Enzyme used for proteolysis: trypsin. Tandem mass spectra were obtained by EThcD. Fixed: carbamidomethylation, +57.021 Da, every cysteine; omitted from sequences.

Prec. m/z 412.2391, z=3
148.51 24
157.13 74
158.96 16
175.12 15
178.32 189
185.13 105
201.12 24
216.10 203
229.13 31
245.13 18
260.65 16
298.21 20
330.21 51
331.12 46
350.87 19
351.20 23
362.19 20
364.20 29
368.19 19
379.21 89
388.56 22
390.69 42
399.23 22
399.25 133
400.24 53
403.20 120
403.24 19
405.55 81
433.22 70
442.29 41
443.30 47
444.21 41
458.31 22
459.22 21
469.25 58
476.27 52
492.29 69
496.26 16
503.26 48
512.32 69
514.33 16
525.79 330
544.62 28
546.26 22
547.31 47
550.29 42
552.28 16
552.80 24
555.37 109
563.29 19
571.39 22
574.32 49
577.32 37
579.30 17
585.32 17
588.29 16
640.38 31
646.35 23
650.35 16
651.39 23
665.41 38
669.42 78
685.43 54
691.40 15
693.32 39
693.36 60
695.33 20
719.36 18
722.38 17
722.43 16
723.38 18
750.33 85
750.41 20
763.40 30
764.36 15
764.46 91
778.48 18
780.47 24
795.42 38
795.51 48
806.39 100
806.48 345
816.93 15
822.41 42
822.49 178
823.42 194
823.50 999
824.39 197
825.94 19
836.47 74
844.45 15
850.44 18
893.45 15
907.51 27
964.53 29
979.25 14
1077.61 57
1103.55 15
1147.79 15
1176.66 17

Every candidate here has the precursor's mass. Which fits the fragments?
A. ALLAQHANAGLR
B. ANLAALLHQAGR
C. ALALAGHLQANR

(A)
b, y, c and z ion matches: 17 for A, 4 for B and 11 for C.

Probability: 0.99
Peak annotations: 175.12 = y(1), 469.25 = y(9)++, 525.79 = y(10)++, 350.87 = y(10)+++, 388.56 = y(11)+++, 400.24 = z(4), 585.32 = z(6), 722.38 = z(7), 850.44 = z(8), 574.32 = z(11)++, 185.13 = b(2), 298.21 = b(3), 514.33 = c(5), 651.39 = c(6), 722.43 = c(7), 836.47 = c(8), 907.51 = c(9), 964.53 = c(10), 1077.61 = c(11), 399.23 = y(4)-NH3, 330.21 = z(3)+H, 157.13 = a(2), 351.20 = y(10)+++ iso1